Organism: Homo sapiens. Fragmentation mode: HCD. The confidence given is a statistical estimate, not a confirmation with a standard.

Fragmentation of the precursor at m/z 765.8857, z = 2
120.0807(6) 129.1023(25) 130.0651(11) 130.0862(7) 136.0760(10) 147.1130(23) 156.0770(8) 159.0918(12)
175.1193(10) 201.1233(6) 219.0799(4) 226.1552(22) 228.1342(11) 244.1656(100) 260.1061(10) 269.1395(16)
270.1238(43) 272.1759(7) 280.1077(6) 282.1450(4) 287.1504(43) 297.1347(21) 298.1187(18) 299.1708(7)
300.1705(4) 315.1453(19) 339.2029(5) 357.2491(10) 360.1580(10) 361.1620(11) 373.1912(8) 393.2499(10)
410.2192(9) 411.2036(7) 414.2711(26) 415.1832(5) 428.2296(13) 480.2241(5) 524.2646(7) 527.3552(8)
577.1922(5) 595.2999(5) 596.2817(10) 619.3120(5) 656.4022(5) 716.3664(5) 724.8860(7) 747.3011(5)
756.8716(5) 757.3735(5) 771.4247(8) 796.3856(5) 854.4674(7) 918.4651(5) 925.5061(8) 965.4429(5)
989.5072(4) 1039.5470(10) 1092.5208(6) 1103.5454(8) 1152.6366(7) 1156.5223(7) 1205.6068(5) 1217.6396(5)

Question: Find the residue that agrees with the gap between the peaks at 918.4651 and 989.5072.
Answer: Taking the difference yields 71.0421, in agreement with alanine (A), residue mass 71.0371.

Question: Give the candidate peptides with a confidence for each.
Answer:
#1 QWLNAM(ox)DEIGLPK (very high, 99%)

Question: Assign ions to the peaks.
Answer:
* 244.1656 = y2
* 287.1504 = a2
* 414.2711 = y4
* 129.1023 = y1-H2O
* 147.1130 = y1
* 226.1552 = y2-H2O
* 297.1347 = b2-H2O
* 315.1453 = b2
* 298.1187 = b2-NH3
* 428.2296 = b3
* 159.0918 = imm. W
* 228.1342 = int(LN)
* 1039.5470 = y10-CH4SO
* 596.2817 = b5-NH3
* 357.2491 = y3
* 410.2192 = b3-H2O
* 1103.5454 = y10
* 771.4247 = y7
* 527.3552 = y5
* 299.1708 = int(LNA)
* 411.2036 = b3-NH3
* 130.0862 = y1-NH3
* 854.4674 = y8-CH4SO
* 272.1759 = int(WL-CO)
* 524.2646 = b4-H2O
* 656.4022 = y6
* 757.3735 = p-NH3(2+)
* 415.1832 = int(DEIG)
* 918.4651 = y8
* 595.2999 = b5-H2O
* 989.5072 = y9
* 219.0799 = int(AM(ox))
* 300.1705 = int(WL)